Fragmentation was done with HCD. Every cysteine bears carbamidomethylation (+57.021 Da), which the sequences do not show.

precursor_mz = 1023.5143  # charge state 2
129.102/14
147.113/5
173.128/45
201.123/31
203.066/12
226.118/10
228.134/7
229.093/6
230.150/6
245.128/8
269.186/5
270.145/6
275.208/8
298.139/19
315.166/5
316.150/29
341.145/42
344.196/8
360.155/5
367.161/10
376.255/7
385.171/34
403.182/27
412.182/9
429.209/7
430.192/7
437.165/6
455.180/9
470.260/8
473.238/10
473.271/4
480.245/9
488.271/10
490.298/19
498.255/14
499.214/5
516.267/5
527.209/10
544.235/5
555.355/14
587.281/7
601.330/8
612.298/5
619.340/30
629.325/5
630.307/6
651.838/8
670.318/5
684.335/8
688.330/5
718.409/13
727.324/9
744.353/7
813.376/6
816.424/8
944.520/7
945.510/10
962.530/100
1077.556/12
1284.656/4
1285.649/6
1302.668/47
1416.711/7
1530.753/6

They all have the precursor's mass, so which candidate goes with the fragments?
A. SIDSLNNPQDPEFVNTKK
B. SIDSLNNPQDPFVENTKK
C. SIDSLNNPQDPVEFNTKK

B, that is, SIDSLNNPQDPFVENTKK. The matched b and y ions number 16 for A, 18 for B and 16 for C.

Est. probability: 99%
Peak assignments: 129.102 -> y1-H2O, 147.113 -> y1, 173.128 -> a2, 201.123 -> b2, 203.066 -> internal DS, 226.118 -> internal PQ, 228.134 -> internal LN, 229.093 -> internal NN, 230.150 -> internal TK, 245.128 -> internal PF, 275.208 -> y2, 298.139 -> b3-H2O, 315.166 -> internal SLN, 316.150 -> b3, 341.145 -> internal PQD, 344.196 -> internal PFV, 360.155 -> internal DPF, 376.255 -> y3, 385.171 -> b4-H2O, 403.182 -> b4, 429.209 -> internal SLNN, 430.192 -> internal DSLN, 473.238 -> internal PFVE, 473.271 -> y4-NH3, 488.271 -> a5, 490.298 -> y4, 498.255 -> b5-H2O, 516.267 -> b5, 587.281 -> internal PFVEN, 601.330 -> y5-H2O, 612.298 -> b6-H2O, 619.340 -> y5, 630.307 -> b6, 651.838 -> y11²⁺, 684.335 -> internal PQDPFV, 688.330 -> internal PFVENT, 718.409 -> y6, 727.324 -> b7-NH3, 744.353 -> b7, 944.520 -> y8-H2O, 945.510 -> y8-NH3, 962.530 -> y8, 1077.556 -> y9, 1284.656 -> y11-H2O, 1285.649 -> y11-NH3, 1302.668 -> y11, 1416.711 -> y12, 1530.753 -> y13